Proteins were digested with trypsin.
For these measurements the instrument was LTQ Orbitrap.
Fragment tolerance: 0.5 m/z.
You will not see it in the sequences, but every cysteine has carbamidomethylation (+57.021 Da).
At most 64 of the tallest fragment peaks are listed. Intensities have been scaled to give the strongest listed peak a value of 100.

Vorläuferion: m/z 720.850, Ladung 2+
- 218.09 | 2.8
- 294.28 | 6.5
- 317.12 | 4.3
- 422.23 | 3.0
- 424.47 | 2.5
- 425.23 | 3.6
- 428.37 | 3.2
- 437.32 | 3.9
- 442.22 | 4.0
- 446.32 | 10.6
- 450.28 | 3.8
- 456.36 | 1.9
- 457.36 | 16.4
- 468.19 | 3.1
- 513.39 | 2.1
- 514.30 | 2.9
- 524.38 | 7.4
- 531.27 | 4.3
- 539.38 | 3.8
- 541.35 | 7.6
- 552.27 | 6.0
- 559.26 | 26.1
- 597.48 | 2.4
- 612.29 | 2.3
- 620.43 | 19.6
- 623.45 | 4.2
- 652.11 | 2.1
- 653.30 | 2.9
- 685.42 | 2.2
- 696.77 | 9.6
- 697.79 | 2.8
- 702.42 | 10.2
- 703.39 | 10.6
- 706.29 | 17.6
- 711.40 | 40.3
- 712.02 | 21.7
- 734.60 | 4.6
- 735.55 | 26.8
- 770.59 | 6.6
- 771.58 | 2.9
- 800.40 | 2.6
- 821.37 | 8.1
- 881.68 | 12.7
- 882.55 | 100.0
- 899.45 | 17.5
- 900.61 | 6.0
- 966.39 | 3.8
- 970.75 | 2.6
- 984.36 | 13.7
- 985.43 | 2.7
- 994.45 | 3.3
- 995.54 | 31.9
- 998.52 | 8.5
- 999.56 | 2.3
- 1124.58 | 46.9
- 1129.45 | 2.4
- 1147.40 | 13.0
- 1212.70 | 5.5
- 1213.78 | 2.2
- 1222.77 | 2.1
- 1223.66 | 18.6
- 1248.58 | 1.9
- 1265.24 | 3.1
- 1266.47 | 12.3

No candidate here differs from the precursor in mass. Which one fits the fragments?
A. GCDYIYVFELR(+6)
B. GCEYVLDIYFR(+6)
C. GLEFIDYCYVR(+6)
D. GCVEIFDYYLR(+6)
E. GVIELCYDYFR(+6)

Option D. Matching b and y ions: 5 for A, 3 for B, 3 for C, 18 for D and 0 for E.

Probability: 0.99
What each peak is:
218.09	b2
294.28	y2
317.12	b3
428.37	b4-H2O
446.32	b4
457.36	y3
531.27	a5
541.35	b5-H2O
559.26	b5
620.43	y4
706.29	b6
711.40	precursor-H2O 2+
735.55	y5
821.37	b7
882.55	y6
966.39	b8-H2O
984.36	b8
985.43	b8 M+1
995.54	y7
1124.58	y8
1129.45	b9-H2O
1147.40	b9
1223.66	y9